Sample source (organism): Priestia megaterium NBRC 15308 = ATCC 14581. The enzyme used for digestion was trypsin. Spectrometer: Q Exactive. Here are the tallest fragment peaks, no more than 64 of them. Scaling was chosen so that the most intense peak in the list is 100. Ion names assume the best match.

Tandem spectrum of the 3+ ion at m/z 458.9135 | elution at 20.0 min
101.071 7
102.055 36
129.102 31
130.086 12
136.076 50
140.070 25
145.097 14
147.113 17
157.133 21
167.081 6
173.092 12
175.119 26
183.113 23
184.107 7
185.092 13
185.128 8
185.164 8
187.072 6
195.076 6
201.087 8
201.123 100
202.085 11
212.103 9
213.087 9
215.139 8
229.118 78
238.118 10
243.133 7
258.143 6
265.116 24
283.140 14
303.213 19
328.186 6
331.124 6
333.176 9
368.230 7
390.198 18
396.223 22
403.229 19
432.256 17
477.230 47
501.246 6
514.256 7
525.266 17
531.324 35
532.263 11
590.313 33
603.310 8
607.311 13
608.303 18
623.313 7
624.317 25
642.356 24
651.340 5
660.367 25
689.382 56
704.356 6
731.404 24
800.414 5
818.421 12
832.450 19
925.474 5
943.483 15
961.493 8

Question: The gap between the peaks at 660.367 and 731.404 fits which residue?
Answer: Here the gap is 71.037, a match for alanine (A) with its residue mass of 71.037.

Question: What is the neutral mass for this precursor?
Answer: The value is 1373.719 Da, the product of (m/z − 1.00728) and 3.

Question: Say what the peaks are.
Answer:
y1	147.11
y2	303.21
y3	432.26
y4	531.32
y5	660.37
y6	731.40
y7	832.45
y8	961.49
y1-H2O	129.10
y1-NH3	130.09
y5-H2O	642.36
b2-H2O	212.10
b2-NH3	213.09
b3-H2O	283.14
b4-H2O	396.22
b5-H2O	525.27
a1	101.07
imm E	102.06

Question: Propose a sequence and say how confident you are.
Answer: QTALETAEVERK
Confidence in the match: 99%
Alternative assignments: -